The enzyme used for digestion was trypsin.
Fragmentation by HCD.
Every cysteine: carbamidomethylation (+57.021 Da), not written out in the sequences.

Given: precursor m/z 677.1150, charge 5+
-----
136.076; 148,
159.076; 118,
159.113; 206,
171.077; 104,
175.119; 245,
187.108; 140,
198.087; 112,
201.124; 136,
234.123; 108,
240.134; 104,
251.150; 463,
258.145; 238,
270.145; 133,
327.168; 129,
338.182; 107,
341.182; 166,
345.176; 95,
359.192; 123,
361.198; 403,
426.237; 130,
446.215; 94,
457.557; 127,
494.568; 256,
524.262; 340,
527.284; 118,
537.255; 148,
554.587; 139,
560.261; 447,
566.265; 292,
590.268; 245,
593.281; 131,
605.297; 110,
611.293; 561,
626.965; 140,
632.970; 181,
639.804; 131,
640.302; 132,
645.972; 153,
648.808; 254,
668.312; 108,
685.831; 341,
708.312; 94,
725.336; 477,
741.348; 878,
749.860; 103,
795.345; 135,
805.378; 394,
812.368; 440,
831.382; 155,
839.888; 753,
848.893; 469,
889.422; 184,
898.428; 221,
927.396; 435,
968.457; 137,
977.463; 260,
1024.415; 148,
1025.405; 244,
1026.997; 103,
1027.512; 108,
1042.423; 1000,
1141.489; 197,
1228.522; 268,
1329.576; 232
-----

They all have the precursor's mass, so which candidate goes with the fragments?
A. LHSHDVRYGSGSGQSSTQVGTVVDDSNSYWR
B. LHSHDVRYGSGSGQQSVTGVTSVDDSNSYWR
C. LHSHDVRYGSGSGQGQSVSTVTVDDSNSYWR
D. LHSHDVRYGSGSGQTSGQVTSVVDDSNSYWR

LHSHDVRYGSGSGQQSVTGVTSVDDSNSYWR (B). Matching the b and y ions to the spectrum gives 18 for A, 27 for B, 18 for C and 19 for D.

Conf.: confident
Peak labels: 136.076 imm(Y); 159.076 internal TG; 159.113 internal SV-CO; 175.119 y(1); 187.108 internal SV; 201.124 internal VT; 240.134 internal VTG-H2O; 251.150 b(2); 258.145 internal VTG; 338.182 b(3); 345.176 b(6)^2+; 359.192 internal TGVT; 361.198 y(2); 494.568 b(14)^3+; 524.262 y(3); 537.255 b(15)^3+; 566.265 b(16)^3+; 590.268 b(5); 593.281 y(4)-H2O; 605.297 b(11)^2+; 611.293 y(4); 632.970 b(18)^3+; 639.804 b(12)-H2O^2+; 640.302 b(12)-H2O^2+ isotope; 648.808 b(12)^2+; 668.312 b(13)-H2O^2+; 708.312 y(5)-NH3; 725.336 y(5); 741.348 b(14)^2+; 795.345 y(6)-NH3; 805.378 b(15)^2+; 812.368 y(6); 839.888 b(16)-H2O^2+; 848.893 b(16)^2+; 889.422 b(17)-H2O^2+; 898.428 b(17)^2+; 927.396 y(7); 968.457 b(19)-H2O^2+; 977.463 b(19)^2+; 1024.415 y(8)-H2O; 1025.405 y(8)-NH3; 1026.997 b(20)^2+; 1042.423 y(8); 1141.489 y(9); 1228.522 y(10); 1329.576 y(11)